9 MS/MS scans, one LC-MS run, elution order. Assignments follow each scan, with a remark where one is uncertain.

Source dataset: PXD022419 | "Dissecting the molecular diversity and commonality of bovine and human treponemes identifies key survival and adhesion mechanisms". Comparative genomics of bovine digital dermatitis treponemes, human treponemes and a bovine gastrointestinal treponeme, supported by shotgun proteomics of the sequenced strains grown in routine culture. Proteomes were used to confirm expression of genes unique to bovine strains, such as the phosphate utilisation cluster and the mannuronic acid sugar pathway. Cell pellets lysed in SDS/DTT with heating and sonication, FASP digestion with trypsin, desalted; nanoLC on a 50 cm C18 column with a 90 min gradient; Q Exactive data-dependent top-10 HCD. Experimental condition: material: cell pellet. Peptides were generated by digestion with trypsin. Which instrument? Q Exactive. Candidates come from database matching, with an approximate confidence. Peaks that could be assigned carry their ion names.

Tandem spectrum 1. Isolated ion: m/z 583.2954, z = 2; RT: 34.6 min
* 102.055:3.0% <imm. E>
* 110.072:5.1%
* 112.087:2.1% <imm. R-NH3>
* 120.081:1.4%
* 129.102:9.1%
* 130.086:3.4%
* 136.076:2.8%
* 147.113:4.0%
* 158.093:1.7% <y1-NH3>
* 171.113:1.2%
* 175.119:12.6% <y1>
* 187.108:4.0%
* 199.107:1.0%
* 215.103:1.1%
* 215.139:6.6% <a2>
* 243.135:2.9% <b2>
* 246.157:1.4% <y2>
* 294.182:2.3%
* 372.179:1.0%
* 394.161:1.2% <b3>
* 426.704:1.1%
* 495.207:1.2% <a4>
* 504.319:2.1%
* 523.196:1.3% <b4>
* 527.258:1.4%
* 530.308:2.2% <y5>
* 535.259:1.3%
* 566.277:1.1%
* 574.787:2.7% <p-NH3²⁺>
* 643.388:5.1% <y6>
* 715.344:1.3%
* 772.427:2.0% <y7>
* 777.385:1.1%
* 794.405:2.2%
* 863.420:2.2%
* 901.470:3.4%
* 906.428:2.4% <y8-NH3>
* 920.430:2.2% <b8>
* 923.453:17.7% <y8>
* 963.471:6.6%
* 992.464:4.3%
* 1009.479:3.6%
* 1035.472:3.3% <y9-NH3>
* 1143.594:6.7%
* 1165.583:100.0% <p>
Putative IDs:
1. IEEELGVQAR + a sodium ion in place of a proton (+21.982 Da) (site open) (fairly confident)
Precursor neutral mass: 1164.576 Da

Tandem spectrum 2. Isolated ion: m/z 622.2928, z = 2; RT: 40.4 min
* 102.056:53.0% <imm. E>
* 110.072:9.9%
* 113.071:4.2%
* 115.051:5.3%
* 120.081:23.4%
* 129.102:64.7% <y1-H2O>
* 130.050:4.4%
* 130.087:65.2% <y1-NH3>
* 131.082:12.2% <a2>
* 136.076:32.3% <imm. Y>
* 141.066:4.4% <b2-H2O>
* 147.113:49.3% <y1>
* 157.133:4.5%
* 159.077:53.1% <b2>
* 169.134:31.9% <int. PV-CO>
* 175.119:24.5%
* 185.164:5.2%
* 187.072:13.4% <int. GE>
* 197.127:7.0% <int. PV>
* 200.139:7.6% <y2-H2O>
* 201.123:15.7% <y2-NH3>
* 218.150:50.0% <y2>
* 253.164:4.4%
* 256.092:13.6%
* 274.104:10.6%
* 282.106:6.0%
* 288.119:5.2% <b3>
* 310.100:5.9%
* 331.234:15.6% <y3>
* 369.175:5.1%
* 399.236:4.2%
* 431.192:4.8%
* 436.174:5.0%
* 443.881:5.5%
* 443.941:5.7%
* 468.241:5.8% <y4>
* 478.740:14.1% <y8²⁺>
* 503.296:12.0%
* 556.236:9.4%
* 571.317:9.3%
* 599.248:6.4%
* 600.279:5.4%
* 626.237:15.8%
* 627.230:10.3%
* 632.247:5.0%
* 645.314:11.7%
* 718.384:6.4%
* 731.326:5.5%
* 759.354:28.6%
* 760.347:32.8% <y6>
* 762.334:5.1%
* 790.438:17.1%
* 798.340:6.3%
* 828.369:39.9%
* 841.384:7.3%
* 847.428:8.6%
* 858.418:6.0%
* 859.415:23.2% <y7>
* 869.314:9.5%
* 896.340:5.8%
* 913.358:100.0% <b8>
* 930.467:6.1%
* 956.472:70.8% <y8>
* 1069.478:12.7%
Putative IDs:
1. TGEPVYEDIAK + a sodium ion in place of a proton (+21.982 Da) (site open) (fairly confident)
Precursor neutral mass: 1242.571 Da

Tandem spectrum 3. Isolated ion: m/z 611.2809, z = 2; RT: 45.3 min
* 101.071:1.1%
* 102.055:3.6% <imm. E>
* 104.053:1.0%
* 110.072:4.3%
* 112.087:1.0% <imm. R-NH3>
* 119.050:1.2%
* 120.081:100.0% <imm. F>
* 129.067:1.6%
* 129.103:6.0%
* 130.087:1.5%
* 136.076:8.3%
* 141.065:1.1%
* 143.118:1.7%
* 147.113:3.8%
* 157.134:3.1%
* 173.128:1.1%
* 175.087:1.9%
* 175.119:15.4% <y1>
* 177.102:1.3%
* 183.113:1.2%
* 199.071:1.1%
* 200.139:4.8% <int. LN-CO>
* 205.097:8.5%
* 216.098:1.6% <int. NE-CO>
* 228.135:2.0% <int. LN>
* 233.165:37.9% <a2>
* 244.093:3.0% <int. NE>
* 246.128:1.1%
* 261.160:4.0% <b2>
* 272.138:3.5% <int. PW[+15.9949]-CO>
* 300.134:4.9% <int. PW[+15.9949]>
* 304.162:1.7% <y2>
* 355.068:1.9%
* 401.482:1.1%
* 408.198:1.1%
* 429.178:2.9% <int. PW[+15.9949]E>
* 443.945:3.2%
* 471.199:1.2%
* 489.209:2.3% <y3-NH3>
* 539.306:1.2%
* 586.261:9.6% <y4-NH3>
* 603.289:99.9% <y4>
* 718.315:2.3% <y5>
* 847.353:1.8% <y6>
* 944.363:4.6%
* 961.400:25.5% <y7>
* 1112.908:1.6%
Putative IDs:
1. FLNEDPW[+15.9949]ER (leaning)
Precursor neutral mass: 1220.547 Da

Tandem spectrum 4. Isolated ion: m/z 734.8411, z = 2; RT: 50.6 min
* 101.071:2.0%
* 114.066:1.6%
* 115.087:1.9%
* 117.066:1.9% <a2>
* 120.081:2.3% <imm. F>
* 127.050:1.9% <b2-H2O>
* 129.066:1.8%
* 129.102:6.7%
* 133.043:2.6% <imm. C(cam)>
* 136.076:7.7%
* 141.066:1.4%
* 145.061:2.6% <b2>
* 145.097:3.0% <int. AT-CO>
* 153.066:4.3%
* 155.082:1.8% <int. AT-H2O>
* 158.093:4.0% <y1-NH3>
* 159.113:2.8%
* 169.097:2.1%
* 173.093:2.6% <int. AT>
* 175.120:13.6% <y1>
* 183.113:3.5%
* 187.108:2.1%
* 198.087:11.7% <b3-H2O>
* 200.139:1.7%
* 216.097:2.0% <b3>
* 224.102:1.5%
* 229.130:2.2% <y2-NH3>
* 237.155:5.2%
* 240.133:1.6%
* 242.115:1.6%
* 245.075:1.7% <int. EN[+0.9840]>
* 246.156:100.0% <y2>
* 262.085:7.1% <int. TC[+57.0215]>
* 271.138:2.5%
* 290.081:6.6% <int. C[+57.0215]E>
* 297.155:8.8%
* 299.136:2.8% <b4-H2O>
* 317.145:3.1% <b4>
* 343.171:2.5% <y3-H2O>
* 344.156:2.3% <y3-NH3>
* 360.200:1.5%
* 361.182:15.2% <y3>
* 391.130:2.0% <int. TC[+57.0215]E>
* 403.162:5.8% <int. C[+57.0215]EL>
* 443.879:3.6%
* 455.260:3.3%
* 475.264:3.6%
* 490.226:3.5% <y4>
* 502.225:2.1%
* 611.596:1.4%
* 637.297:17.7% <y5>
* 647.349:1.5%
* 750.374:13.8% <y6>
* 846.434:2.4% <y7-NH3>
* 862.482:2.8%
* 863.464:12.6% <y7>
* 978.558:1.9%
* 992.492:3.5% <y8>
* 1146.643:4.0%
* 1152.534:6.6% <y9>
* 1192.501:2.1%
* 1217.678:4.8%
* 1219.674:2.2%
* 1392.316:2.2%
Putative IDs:
1. GSATC[+57.0215]ELIFEN[+0.9840]AR (confident)
PTMs: carbamidomethylation on C5 and deamidation on N11 | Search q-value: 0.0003 | Precursor neutral mass: 1467.668 Da

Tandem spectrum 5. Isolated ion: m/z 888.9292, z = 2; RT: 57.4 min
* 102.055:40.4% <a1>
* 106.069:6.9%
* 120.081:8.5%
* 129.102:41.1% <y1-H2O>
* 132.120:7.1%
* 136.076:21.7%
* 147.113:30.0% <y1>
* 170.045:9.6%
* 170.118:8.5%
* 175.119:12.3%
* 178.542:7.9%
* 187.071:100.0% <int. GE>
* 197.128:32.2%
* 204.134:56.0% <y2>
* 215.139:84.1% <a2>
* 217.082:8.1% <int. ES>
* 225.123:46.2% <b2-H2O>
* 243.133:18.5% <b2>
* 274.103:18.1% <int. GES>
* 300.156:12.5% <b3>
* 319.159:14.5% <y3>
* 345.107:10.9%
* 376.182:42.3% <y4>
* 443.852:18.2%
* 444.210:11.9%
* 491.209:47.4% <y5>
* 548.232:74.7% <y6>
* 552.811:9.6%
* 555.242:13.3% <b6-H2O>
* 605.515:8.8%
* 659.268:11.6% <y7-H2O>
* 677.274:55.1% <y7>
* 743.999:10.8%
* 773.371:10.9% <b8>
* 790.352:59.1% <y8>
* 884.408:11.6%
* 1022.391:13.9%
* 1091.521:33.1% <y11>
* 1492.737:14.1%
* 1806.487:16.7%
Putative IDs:
1. ELGESGLSTIIEGN[+0.9840]GDGK (confident)
PTMs: deamidation on N14 | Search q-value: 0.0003 | Precursor neutral mass: 1775.844 Da

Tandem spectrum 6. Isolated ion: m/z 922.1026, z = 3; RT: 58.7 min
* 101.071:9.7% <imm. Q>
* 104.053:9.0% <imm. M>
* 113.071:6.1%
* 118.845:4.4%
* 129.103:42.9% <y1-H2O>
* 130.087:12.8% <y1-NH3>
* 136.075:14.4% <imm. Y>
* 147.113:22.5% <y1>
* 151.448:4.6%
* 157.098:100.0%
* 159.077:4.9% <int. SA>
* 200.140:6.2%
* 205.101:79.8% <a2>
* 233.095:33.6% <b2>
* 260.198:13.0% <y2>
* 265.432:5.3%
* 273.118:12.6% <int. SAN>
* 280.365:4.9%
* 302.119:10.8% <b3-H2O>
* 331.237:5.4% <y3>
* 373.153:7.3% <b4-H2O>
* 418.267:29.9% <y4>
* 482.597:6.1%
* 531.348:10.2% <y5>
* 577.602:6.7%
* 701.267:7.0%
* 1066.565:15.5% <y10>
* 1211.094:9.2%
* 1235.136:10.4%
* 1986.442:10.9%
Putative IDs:
1. TMSANLM[+15.9949]TAMKEQEN[+0.9840]GSYEVLSAIK isolated at M+1 (leaning)
2. TMSAN[+0.9840]LM[+15.9949]TAMKEQENGSYEVLSAIK isolated at M+1 (doubtful)
Precursor neutral mass: 2763.286 Da (M+1 peak)

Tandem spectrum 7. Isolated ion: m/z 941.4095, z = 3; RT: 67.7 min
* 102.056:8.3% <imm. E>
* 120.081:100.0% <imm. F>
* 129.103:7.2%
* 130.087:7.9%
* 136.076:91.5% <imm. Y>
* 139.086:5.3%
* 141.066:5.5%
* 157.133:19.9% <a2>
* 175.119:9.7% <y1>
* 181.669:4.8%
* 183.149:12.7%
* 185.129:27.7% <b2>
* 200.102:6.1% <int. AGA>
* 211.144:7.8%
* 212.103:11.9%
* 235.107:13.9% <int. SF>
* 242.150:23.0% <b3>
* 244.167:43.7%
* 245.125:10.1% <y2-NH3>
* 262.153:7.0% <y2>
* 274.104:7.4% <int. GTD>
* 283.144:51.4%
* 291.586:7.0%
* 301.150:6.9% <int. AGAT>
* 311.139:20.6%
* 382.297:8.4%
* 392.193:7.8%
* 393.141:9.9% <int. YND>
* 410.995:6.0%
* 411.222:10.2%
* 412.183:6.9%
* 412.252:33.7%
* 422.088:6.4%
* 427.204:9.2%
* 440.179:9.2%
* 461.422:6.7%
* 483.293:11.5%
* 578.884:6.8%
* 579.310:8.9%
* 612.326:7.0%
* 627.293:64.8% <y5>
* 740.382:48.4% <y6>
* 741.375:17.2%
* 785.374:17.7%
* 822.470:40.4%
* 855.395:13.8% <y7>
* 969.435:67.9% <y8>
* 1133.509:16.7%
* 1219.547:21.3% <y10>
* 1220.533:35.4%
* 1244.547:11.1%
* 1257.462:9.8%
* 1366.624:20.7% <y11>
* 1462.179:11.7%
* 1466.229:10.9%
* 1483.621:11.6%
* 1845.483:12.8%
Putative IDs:
1. IAGATEGTTSFM[+15.9949]GTDFSYNDISFMSR (fairly confident)
PTMs: oxidation on M12 | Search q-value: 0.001 | Precursor neutral mass: 2821.207 Da

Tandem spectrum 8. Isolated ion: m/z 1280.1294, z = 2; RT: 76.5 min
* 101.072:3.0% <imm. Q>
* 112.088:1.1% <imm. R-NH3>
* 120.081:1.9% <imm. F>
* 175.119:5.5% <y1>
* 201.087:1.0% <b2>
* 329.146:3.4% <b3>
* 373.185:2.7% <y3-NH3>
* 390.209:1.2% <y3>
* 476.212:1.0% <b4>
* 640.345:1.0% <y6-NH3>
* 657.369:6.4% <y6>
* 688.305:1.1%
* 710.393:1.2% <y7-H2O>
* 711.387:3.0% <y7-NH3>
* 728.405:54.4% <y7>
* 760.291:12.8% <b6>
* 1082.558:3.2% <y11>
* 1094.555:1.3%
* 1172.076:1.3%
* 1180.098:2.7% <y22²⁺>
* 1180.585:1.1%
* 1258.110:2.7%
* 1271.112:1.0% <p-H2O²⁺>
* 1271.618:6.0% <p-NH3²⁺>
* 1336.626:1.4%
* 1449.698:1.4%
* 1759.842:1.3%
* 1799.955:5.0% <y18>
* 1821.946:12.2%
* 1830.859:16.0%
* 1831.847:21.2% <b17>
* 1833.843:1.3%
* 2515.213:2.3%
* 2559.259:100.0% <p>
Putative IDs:
1. AEQFFDSTFVGILPAADAPGINTR + a sodium ion in place of a proton (+21.982 Da) (site open) (tentative)
Precursor neutral mass: 2558.244 Da

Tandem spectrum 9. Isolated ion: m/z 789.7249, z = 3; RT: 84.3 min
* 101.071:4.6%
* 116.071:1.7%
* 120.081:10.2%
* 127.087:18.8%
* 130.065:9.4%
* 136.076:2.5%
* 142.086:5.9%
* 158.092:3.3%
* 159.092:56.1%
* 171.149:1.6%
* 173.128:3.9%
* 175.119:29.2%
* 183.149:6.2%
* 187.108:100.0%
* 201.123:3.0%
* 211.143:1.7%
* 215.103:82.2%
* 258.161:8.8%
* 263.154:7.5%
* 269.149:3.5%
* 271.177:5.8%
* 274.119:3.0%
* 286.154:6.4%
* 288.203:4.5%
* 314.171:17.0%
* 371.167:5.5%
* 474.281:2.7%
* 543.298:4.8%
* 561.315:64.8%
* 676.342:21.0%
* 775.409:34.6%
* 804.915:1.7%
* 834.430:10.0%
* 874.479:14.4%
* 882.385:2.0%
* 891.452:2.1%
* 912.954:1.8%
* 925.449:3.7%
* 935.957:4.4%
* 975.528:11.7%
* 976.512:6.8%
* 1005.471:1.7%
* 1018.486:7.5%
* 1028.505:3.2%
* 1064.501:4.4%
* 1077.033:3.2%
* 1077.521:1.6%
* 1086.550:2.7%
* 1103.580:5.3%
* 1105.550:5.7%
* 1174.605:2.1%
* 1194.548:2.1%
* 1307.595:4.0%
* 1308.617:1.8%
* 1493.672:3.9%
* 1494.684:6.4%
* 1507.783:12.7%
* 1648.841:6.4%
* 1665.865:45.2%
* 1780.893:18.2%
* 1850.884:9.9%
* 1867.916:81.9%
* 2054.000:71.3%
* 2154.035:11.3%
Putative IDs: unassigned
Precursor neutral mass: 2366.153 Da